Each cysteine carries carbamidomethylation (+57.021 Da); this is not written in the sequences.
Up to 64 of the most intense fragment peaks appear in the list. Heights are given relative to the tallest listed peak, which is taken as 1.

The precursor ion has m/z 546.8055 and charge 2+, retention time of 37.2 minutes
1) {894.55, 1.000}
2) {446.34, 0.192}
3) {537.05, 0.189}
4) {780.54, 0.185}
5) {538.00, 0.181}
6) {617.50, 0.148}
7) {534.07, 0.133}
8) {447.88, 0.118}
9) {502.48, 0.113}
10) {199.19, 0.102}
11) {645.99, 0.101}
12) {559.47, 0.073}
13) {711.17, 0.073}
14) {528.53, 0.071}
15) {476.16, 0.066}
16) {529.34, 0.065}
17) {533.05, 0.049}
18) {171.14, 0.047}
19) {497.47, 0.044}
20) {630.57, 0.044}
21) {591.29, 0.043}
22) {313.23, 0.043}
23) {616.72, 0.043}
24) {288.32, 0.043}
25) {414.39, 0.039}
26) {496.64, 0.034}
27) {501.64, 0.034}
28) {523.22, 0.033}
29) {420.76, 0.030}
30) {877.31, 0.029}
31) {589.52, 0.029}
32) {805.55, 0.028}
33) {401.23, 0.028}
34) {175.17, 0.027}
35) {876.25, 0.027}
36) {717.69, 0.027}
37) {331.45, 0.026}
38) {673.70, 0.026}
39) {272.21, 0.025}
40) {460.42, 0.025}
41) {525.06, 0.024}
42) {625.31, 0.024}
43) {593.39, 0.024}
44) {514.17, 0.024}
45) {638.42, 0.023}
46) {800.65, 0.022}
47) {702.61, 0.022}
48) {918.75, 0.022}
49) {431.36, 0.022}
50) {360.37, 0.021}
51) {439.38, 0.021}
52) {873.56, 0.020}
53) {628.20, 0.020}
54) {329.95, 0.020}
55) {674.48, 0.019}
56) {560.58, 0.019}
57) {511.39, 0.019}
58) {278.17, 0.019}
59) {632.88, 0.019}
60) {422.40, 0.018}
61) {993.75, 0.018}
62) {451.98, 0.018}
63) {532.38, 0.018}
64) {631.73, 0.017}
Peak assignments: 175.17 y1, 288.32 y2, 401.23 y3, 502.48 y4, 617.50 y5, 780.54 y6, 894.55 y7, 447.88 y7^2+, 497.47 y8^2+, 199.19 b2, 313.23 b3, 591.29 b5, 805.55 b7, 171.14 a2
Leading candidate: VVNYDTLLR
Est. probability: 0.99
Modifications: none
Molecular formula: C49H81N13O15
Monoisotopic mass: 1091.5975 Da
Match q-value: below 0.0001
Stretches of unproven order: none

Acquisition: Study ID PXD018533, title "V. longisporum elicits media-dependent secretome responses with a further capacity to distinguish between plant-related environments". Species of origin: Verticillium longisporum. Supernatant proteins precipitated with TCA/acetone, separated by 12% SDS-PAGE, lanes cut into ten slices, in-gel trypsin digestion; C18 PepMap nano-LC with LTQ Velos Pro MS/MS; Proteome Discoverer Sequest/Mascot search, spectral counting. Digestion protease: trypsin. Spectra were recorded on LTQ Orbitrap Velos using CID fragmentation. Fragment m/z values are accurate only to about 0.5.